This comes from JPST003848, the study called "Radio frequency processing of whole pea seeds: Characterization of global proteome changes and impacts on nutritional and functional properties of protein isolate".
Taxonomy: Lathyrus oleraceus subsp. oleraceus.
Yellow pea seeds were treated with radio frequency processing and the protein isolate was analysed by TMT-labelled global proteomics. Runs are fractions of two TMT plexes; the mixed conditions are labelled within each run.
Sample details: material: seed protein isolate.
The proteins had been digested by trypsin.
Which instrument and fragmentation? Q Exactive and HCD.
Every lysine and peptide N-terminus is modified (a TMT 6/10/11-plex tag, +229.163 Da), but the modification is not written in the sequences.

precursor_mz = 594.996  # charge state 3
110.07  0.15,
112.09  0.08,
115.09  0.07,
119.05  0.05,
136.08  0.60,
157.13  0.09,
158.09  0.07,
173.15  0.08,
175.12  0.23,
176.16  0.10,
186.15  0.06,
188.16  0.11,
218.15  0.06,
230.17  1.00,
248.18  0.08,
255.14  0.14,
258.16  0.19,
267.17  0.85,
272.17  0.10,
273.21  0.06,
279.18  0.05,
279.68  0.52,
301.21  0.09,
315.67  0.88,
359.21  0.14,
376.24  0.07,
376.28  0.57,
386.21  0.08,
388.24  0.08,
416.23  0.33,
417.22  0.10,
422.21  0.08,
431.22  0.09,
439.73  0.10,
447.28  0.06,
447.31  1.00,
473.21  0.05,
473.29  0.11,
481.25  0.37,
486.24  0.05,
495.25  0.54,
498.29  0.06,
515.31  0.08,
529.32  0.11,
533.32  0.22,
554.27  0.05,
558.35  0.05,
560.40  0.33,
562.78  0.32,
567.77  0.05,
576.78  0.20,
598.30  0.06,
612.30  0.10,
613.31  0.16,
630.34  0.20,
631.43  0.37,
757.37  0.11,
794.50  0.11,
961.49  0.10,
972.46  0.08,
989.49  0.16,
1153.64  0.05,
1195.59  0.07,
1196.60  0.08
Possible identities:
- ERN[+0.9840]GSSQYAIAK, 99%
Chemical formula: C71[13C]8H129N19[15N]2O25
Calculated monoisotopic mass: 1781.9678 Da
Intensity explained: 58%
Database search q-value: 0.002
Measured neutral mass: 1781.966 Da
Peak identities: 112.09 imm R-17, 136.08 imm Y, 230.17 whole tag, 258.16 b2(2+), 315.67 b3(2+), 359.21 b1, 376.28 y1, 422.21 b6-18(2+), 431.22 b6(2+), 447.31 y2, 486.24 b7-18(2+), 495.25 b7(2+), 498.29 b2-17, 515.31 b2, 560.40 y3, 567.77 b8-18(2+), 576.78 b8(2+), 612.30 b9(2+), 613.31 b3-17, 630.34 b3, 631.43 y4, 757.37 b5-17, 794.50 y5, 961.49 a7, 972.46 b7-17, 989.49 b7, 1153.64 y9